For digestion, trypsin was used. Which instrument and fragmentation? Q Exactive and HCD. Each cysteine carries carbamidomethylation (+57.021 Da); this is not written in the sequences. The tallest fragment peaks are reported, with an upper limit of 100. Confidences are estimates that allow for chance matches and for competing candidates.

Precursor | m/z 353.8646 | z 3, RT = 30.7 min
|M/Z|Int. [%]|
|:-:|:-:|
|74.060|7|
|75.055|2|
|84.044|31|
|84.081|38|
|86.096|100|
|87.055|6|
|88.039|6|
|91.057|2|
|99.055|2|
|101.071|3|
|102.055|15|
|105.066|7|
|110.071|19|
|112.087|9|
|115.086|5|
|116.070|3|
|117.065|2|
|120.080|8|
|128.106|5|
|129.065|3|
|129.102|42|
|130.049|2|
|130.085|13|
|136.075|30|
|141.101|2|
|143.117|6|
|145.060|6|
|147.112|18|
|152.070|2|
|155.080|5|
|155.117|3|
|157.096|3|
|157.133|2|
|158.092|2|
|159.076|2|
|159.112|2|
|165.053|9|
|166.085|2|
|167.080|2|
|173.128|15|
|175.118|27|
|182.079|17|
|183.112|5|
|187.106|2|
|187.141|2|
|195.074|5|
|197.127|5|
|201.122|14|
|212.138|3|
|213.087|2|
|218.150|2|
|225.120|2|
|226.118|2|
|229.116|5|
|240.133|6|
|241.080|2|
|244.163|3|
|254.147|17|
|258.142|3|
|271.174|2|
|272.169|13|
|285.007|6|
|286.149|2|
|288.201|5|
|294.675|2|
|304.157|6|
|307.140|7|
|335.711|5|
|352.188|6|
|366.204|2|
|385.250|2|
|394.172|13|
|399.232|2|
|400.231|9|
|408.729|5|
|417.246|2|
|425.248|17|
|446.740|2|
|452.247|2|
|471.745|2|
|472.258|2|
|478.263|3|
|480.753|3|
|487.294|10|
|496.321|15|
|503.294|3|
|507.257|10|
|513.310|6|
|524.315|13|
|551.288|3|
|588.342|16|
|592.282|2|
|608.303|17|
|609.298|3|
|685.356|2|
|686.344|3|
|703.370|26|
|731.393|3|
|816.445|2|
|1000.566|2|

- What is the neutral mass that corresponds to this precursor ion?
  That works out to 1058.572 Da: (m/z − 1.00728) × 3.

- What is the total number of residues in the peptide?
  Peptide length = 10 residues.

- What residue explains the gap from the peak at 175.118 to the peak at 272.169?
  With a residue mass of 97.053, proline (P) matches the gap of 97.051.

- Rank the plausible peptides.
  * VGSLDTSKPR (confidence 0.99)

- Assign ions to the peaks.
  74.060 -> imm(T), 84.081 -> imm(K-NH3), 86.096 -> imm(L/I), 88.039 -> imm(D), 112.087 -> imm(R-NH3), 129.102 -> a2, 157.096 -> b2, 158.092 -> y1-NH3, 175.118 -> y1, 226.118 -> b3-H2O, 240.133 -> internal GSL-H2O, 258.142 -> internal GSL, 272.169 -> y2, 294.675 -> y5++, 352.188 -> y6++, 408.729 -> y7++, 452.247 -> y8++, 471.745 -> y9-H2O++, 480.753 -> y9++, 487.294 -> y4, 588.342 -> y5, 685.356 -> y6-H2O, 686.344 -> y6-NH3, 703.370 -> y6, 816.445 -> y7

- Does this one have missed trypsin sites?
  Missed sites: 0.

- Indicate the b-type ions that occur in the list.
  b2.